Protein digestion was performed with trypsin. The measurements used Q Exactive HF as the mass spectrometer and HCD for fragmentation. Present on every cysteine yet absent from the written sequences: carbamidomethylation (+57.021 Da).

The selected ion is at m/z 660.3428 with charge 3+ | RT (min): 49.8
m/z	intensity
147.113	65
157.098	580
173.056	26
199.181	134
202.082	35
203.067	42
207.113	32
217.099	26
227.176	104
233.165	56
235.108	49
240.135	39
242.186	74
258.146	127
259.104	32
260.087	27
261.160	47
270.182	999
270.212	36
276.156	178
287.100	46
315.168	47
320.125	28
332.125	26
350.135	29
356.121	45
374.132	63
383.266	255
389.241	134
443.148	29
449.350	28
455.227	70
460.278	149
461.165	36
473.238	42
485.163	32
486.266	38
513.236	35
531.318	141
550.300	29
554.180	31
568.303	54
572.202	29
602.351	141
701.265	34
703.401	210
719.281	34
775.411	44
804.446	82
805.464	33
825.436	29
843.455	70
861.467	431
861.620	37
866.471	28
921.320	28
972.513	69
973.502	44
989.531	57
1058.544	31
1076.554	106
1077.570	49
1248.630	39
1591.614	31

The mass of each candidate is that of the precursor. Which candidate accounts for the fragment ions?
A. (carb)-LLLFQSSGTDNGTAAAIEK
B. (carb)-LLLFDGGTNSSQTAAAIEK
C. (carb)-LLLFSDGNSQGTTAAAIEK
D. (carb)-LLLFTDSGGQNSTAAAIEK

Candidate C: (carb)-LLLFSDGNSQGTTAAAIEK.

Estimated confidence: fairly high
Annotation: y1+ = 147.113, b1+ = 157.098, int. DG = 173.056, int. LL-CO = 199.181, int. NS = 202.082, int. SD = 203.067, int. FS-CO = 207.113, int. FS-H2O = 217.099, int. LL = 227.176, int. LF-CO = 233.165, int. FS = 235.108, a2+ = 242.186, y2-H2O+ = 258.146, int. GNS = 259.104, int. SDG = 260.087, int. LF = 261.160, b2+ = 270.182, y2+ = 276.156, int. DGN = 287.100, int. TAAA = 315.168, int. FSD-H2O = 332.125, int. FSD = 350.135, int. SDGN = 374.132, b3+ = 383.266, y3+ = 389.241, y4+ = 460.278, y10-H2O++ = 486.266, y5+ = 531.318, y6+ = 602.351, y7+ = 703.401, y8+ = 804.446, y9-H2O+ = 843.455, y9+ = 861.467, y10-NH3+ = 972.513, y10+ = 989.531, y11-H2O+ = 1058.544, y11+ = 1076.554